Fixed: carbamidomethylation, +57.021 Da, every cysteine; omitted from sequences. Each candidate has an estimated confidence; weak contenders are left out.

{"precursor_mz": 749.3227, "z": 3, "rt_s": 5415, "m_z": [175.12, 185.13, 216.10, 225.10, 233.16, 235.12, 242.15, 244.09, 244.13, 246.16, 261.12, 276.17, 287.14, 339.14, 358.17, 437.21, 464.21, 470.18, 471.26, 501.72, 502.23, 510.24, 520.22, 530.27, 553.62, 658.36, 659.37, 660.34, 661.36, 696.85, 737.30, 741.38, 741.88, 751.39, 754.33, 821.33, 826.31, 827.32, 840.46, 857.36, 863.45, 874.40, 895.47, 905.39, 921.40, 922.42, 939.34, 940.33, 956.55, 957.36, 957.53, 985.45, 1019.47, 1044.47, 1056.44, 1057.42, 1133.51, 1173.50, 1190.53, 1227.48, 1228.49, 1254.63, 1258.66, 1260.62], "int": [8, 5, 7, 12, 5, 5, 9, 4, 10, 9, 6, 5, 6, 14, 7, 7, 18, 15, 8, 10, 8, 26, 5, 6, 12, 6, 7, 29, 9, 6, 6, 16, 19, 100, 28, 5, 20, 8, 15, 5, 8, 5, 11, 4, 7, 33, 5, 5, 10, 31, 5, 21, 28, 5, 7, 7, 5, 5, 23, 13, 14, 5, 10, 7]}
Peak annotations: 225.10 (b(2)), 244.09 (y(2)-NH3), 261.12 (y(2)), 339.14 (b(3)), 470.18 (b(4)), 501.72 (y(9)-NH3^2+), 510.24 (y(9)^2+), 520.22 (y(4)), 737.30 (y(6)-NH3), 754.33 (y(6)), 826.31 (b(8)), 905.39 (y(8)-NH3), 922.42 (y(8)), 939.34 (b(9)-H2O), 940.33 (b(9)-NH3), 957.36 (b(9)), 1019.47 (y(9)), 1056.44 (b(10)), 1133.51 (y(11)), 1173.50 (y(12)-NH3), 1190.53 (y(12)), 1227.48 (b(13)), 1228.49 (b(13) 13C)
Plausible peptides:
* SHNMPSDGMVGGGPPAPHMQNQ	secure
Modified residues: none; Chemical formula: C91H140N30O31S3; Monoisotopic mass: 2244.9463 Da; Precursor error: -0.0 ppm; Share of listed intensity explained: 41%; Backbone bonds with an ion: 12 of 21; Protein match: Protein SSXT (SS18, Q15532)

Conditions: Source species: Homo sapiens. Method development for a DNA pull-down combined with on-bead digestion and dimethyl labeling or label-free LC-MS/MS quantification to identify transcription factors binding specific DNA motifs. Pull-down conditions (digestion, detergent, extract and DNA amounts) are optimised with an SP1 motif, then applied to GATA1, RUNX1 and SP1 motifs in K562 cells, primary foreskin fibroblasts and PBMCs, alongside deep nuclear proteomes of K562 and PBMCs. Conditions of this sample: strain: K562; treatment: none (nuclear proteome); extract: nuclear extract, FASP digest; method: label-free, UPS2 spike-in. Precursors were fragmented using HCD.